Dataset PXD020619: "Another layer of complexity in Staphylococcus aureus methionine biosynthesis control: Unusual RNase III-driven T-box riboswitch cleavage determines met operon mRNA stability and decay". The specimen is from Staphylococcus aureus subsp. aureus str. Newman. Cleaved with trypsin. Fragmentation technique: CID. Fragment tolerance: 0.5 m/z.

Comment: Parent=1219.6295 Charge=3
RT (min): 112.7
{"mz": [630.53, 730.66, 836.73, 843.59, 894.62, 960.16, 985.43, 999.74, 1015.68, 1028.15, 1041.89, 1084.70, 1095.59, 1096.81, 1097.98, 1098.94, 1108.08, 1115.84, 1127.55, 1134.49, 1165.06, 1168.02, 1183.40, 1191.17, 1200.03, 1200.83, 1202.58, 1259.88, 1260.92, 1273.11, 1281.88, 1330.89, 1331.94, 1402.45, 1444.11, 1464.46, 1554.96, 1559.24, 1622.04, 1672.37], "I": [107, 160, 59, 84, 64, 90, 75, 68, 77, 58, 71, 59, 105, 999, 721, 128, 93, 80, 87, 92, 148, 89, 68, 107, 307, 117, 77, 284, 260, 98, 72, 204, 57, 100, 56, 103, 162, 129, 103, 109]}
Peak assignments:
730.66 y6
999.74 y9
1096.81 y10
1259.88 y11
1330.89 y12
1444.11 y13
1559.24 y14
1672.37 y15
1464.46 b28(2+)
630.53 b12(2+) or y11(2+)
843.59 y7 or y23(3+)
1200.03 y22(2+) or b23(2+)
1097.98 y10 isotope
1260.92 y11 isotope
1331.94 y12 isotope
What it could be:
  MFSPSPAHFGAEPNSNTNVIDLAYPGVLPVVNK[+8.0142]R[+10.0083] (probable)
Backbone bonds with an ion: 8 of 33; Protein's organism: Staphylococcus aureus; Observed mass: 3655.867 Da; Stretches of unproven order: M1-V19, G26-L28, P29-R34